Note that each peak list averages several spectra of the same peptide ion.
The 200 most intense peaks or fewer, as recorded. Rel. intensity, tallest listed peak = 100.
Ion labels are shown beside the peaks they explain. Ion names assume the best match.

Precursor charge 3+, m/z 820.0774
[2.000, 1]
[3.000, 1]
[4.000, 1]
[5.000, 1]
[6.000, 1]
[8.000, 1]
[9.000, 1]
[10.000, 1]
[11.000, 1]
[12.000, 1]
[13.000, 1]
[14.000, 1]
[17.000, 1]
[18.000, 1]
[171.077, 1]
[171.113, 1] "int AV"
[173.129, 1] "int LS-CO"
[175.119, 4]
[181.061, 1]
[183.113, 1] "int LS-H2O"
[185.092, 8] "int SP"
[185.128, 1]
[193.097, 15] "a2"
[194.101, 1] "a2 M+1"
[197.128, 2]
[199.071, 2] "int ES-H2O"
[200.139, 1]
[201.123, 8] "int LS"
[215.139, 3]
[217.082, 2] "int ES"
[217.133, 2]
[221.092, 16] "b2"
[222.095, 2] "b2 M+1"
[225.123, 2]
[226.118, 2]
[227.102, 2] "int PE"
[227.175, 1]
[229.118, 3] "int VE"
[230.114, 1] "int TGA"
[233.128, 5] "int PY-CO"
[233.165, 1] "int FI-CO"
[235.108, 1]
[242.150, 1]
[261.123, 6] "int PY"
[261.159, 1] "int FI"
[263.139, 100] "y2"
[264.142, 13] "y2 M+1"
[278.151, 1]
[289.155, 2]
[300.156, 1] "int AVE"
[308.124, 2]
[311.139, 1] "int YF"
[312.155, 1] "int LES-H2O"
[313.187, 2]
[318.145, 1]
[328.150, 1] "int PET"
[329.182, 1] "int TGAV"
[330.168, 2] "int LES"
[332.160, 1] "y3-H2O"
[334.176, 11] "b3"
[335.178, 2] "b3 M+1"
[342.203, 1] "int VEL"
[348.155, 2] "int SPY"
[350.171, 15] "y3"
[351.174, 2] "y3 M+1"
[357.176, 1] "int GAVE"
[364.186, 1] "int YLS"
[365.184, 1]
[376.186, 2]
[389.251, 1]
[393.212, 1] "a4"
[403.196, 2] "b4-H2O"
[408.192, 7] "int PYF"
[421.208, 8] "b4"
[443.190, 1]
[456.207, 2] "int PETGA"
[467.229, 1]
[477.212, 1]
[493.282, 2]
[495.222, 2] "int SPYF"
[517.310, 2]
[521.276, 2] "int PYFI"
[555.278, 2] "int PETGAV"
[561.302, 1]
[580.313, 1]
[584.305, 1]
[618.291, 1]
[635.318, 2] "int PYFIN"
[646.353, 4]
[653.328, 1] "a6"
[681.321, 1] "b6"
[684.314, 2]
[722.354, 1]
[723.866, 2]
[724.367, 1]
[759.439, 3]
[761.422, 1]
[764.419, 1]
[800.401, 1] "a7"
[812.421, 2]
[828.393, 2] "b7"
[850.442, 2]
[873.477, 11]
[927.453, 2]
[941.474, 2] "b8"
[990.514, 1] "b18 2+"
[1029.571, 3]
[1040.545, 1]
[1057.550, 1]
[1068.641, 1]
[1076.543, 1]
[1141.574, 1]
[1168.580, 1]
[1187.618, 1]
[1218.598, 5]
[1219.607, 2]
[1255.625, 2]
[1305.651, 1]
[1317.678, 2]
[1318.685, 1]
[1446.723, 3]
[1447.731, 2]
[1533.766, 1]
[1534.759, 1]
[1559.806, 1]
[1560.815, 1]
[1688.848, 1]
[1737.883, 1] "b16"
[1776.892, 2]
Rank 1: GYLSPYFINKPETGAVELESPF [90%]
Mods: none
Chemical formula: C116H168N24O35
Bond coverage: 10 of 21
Protein match: Chaperonin GroEL (groEL, P0A6F5)
Protein's organism: Escherichia coli

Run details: The sample analysed here came from Escherichia coli. Fragmentation was done with HCD.